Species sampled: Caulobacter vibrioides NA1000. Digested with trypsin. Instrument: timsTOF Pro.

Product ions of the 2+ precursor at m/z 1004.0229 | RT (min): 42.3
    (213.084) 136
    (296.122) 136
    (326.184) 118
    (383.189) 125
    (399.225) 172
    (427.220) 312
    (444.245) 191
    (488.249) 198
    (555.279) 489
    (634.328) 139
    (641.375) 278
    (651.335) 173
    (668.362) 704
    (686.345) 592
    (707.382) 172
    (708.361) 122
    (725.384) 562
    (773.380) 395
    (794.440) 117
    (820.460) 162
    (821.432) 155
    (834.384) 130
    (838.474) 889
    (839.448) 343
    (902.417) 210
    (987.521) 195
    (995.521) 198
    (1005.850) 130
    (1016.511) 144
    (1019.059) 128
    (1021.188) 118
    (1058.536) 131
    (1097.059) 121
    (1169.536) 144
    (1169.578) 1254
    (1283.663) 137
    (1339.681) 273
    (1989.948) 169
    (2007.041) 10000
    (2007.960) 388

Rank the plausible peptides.
PDTLQLGLPGLESPTPTDR
Conf.: high, 99%
Alternative assignments: none

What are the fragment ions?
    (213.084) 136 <b2>
    (296.122) 136 <b3-H2O>
    (326.184) 118 <?>
    (383.189) 125 <?>
    (399.225) 172 <a4>
    (427.220) 312 <b4>
    (444.245) 191 <?>
    (488.249) 198 <y4>
    (555.279) 489 <b5>
    (634.328) 139 <?>
    (641.375) 278 <?>
    (651.335) 173 <b6-NH3>
    (668.362) 704 <b6>
    (686.345) 592 <y6>
    (707.382) 172 <b7-H2O>
    (708.361) 122 <b7-NH3>
    (725.384) 562 <b7>
    (773.380) 395 <y7>
    (794.440) 117 <?>
    (820.460) 162 <b8-H2O>
    (821.432) 155 <b8-NH3>
    (834.384) 130 <?>
    (838.474) 889 <b8>
    (839.448) 343 <?>
    (902.417) 210 <y8>
    (987.521) 195 <?>
    (995.521) 198 <parent-NH3++>
    (1005.850) 130 <?>
    (1016.511) 144 <?>
    (1019.059) 128 <?>
    (1021.188) 118 <?>
    (1058.536) 131 <?>
    (1097.059) 121 <?>
    (1169.536) 144 <?>
    (1169.578) 1254 <y11>
    (1283.663) 137 <?>
    (1339.681) 273 <y13>
    (1989.948) 169 <?>
    (2007.041) 10000 <parent>
    (2007.960) 388 <?>

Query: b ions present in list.
b2, b4, b5, b6, b7 and b8.

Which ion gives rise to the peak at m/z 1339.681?
The signal at m/z 1339.681 corresponds to y13, namely the last 13 residues (GLPGLESPTPTDR), charge 1+.

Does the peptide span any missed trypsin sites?
None were missed.

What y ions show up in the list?
y4, y6, y7, y8, y11 and y13.